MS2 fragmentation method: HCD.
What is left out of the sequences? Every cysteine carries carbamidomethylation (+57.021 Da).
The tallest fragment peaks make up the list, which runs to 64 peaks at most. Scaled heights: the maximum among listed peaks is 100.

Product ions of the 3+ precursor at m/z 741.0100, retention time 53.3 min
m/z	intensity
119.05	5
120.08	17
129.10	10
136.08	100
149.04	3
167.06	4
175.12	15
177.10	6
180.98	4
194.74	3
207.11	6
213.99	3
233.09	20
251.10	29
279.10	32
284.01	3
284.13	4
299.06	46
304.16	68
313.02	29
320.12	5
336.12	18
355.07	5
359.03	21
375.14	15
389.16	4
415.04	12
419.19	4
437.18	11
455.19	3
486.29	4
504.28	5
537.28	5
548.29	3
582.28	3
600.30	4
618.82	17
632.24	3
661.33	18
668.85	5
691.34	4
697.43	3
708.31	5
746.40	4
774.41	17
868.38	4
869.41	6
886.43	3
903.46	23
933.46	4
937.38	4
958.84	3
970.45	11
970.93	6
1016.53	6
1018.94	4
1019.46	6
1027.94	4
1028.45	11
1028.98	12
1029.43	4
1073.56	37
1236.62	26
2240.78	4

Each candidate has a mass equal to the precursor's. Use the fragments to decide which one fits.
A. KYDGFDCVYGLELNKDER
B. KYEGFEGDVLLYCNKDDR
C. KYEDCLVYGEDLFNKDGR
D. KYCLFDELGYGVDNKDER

A, peptide KYDGFDCVYGLELNKDER. Tally of matched b and y ions: 11 for A, 1 for B, 1 for C and 4 for D.

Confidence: near certain, 99%
Labelled peaks: immonium Y 136.08, y2 304.16, y9 1073.56, YD internal 279.10, YD-CO internal 251.10, y10 1236.62, y7 903.46, y5 661.33, YDG internal 336.12, y10^2 618.82, immonium F 120.08, y6 774.41, y1 175.12, y8 1016.53, y9^2 537.28, DGF internal 320.12, b6-H2O 708.31, y3 419.19, y7-NH3 886.43